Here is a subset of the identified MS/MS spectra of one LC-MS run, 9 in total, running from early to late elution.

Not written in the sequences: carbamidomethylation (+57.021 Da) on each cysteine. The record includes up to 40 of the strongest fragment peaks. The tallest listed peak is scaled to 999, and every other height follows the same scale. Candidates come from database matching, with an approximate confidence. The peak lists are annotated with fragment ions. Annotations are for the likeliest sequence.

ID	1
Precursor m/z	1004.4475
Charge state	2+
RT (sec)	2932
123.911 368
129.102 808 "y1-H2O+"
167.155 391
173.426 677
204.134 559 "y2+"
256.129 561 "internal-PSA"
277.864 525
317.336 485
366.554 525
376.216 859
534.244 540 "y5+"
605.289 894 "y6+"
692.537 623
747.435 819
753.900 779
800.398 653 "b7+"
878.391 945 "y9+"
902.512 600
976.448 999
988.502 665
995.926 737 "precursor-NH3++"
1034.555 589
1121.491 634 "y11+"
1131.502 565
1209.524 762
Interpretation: KTEPSAWSQDTGDANTN[Deamidated]GK (prob. 0.85)
Mass error: -0.6 ppm
Explained intensity: 38%

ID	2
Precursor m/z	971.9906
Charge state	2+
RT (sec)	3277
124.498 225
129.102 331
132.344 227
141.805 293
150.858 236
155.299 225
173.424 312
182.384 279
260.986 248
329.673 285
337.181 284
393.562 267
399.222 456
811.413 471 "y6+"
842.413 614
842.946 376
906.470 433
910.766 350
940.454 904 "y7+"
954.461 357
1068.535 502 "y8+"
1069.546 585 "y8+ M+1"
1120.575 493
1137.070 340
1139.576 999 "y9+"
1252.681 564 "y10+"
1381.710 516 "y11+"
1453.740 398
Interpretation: MKTEAELAKEEQEHLR via the M+1 peak (prob. 0.90)
Explained intensity: 39%

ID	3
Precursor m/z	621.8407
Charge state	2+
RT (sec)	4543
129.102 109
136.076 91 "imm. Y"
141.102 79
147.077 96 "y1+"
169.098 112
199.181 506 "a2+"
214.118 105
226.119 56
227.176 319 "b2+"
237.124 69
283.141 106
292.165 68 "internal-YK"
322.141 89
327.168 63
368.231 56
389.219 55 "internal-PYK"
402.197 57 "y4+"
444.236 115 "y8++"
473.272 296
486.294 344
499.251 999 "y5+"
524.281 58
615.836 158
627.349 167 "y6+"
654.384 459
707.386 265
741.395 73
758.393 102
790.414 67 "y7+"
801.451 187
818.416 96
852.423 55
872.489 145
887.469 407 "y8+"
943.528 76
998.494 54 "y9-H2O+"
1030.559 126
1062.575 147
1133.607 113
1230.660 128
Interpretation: LLEPYKPPSAQ (prob. 0.99)
Mass error: +1.0 ppm
Explained intensity: 45%

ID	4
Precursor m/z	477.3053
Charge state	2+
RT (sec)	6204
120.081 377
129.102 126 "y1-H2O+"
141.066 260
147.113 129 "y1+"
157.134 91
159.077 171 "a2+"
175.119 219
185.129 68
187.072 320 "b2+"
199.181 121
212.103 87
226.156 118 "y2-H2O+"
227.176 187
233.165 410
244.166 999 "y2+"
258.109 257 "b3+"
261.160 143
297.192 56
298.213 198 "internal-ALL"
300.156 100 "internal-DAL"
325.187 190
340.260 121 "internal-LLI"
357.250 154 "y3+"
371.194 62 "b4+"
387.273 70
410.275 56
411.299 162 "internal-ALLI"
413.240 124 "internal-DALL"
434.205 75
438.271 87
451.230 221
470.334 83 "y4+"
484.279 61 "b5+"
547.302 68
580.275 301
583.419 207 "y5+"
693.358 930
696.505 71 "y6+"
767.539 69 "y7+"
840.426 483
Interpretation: ADALLIIPK (prob. 0.99)
Mass error: +0.3 ppm
Explained intensity: 44%

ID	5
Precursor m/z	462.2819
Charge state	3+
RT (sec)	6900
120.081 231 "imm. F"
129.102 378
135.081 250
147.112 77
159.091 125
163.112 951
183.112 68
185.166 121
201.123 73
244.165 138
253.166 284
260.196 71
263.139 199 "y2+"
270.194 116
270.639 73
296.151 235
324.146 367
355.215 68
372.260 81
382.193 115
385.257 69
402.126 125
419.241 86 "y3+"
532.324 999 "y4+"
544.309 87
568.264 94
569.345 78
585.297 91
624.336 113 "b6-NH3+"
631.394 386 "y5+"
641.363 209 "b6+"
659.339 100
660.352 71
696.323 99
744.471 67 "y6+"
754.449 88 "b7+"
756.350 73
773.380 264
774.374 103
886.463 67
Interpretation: LKDLGNLVLRPF (prob. 0.90)
Mass error: +0.0 ppm
Explained intensity: 33%

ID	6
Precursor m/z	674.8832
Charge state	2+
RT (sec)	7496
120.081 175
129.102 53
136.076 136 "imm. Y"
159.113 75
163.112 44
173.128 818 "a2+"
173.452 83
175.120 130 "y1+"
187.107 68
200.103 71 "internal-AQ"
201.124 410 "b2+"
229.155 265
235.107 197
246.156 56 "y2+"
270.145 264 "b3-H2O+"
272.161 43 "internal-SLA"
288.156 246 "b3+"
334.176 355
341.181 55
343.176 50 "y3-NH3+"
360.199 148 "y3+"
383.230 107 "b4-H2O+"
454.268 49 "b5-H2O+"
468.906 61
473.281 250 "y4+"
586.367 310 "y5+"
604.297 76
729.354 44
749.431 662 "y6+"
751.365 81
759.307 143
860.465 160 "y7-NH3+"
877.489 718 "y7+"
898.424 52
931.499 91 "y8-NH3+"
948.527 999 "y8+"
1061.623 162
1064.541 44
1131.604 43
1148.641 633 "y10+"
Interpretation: SISLAQYLINAR (prob. 0.99)
Mass error: +0.6 ppm
Explained intensity: 75%

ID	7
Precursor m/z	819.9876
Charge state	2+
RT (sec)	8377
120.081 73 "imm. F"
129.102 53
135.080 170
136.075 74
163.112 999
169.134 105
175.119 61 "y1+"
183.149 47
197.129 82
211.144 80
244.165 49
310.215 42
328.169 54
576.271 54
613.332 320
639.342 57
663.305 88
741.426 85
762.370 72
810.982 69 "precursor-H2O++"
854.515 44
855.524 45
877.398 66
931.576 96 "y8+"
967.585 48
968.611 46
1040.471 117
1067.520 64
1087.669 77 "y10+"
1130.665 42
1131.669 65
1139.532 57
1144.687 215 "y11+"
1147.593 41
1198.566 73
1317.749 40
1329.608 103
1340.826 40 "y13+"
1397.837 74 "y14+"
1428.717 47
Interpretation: QLGPVGGVFNLAVVLR (prob. 0.90)
Mass error: -0.6 ppm
Explained intensity: 17%

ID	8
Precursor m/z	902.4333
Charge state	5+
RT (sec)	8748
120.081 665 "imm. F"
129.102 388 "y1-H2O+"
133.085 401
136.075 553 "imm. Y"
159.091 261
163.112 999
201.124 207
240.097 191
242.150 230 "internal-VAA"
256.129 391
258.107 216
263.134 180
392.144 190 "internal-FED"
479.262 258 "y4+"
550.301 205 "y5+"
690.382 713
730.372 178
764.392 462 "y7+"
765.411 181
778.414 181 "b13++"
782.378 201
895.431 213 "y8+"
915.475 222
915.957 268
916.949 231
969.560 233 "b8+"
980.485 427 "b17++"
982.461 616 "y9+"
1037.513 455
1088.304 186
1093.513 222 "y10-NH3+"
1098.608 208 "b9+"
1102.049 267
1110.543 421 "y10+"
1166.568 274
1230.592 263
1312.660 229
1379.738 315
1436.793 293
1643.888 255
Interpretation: KLQIQCVVEDDKVGTDMLEEQITAFEDYVQSMDVAAFNK via the M+1 peak (prob. 0.85)
Explained intensity: 43%

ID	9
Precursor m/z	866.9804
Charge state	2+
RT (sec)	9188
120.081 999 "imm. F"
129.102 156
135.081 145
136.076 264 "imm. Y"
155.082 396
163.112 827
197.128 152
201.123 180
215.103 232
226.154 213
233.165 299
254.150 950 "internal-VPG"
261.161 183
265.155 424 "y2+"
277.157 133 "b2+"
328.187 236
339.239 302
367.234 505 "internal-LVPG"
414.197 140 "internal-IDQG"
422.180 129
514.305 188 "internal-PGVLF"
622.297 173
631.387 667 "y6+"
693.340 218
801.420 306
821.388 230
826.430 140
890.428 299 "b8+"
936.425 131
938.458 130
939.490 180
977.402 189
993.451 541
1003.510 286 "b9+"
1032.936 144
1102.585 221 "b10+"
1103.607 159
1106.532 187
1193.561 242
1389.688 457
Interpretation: YIDQGIAELVPGVLFV (prob. 0.85)
Mass error: +0.9 ppm
Explained intensity: 42%

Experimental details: The sample was sourced from Homo sapiens. The study asks how the antiviral protein viperin affects cholesterol biosynthesis and which proteins it binds. FLAG-tagged viperin or empty vector was expressed in HEK293T cells, and anti-FLAG immunoprecipitates were analysed by label-free proteomics in triplicate to define the viperin interactome. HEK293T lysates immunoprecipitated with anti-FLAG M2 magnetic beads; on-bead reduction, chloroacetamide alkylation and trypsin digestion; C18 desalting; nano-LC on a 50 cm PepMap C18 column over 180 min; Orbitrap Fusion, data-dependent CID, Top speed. Sample details: strain: HEK293T; material: cells; genotype: 3x-FLAG-viperin overexpression; treatment: anti-FLAG pull-down; extract: anti-FLAG immunoprecipitation. The protease used was trypsin. Setup: Orbitrap Fusion, HCD.